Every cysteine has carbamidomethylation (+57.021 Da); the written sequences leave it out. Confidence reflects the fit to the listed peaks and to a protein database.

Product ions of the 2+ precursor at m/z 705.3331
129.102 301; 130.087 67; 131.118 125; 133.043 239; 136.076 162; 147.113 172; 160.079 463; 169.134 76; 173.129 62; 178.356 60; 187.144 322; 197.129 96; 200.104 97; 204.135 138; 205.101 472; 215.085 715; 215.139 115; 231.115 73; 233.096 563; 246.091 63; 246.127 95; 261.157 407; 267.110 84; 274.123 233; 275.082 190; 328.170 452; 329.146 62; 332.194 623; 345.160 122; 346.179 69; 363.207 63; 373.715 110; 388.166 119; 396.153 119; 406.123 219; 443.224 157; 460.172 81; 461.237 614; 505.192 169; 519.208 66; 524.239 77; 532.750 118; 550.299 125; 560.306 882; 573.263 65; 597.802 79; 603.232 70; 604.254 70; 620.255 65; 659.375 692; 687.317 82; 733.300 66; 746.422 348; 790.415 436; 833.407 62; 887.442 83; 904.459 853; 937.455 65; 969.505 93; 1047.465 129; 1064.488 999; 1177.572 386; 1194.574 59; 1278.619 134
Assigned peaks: y1 +K 147.113 | y2 +G 204.135 | y3 +G 261.157 | y4 +A 332.194 | y5 +E 461.237 | y6 +V 560.306 | y7 +V 659.375 | y8 +M 790.415 | y9 +N 904.459 | y10 +C 1064.488 | y10++ 532.750 | y11 +L 1177.572 | y12 +T 1278.619 | b2 +MT 233.096 | b3 +L 346.179 | b5 +CN 620.255 | y1-H2O 129.102 | y1-NH3 130.087 | y5-H2O 443.224 | y10-NH3 1047.465 | y10-NH3++ 524.239 | b2-H2O 215.085 | b3-H2O 328.170 | b5-NH3 603.232 | a2 205.101 | int. TL-CO 187.144 | int. TL-H2O 197.129 | int. TL 215.139 | int. MV 231.115 | int. NM 246.091 | int. LC-CO 246.127 | int. LC 274.123 | int. CN 275.082 | int. NMV 345.160 | int. LCN 388.166 | int. CNM 406.123 | int. CNMV 505.192 | int. LCNM 519.208 | imm. C(cam) 133.043
Plausible peptides:
1) MTLCNMVVEAGGK, 99%
Formula: C57H100N16O19S3 | Precursor error: +0.3 ppm | Bond coverage: 12 of 12 | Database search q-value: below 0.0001 | Neutral mass: 1408.652 Da | Order not fixed by the main ion series: none

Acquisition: The biological source of the sample is Arabidopsis thaliana. Peptides were produced with trypsin as the protease. Measured on Orbitrap Fusion Lumos (HCD).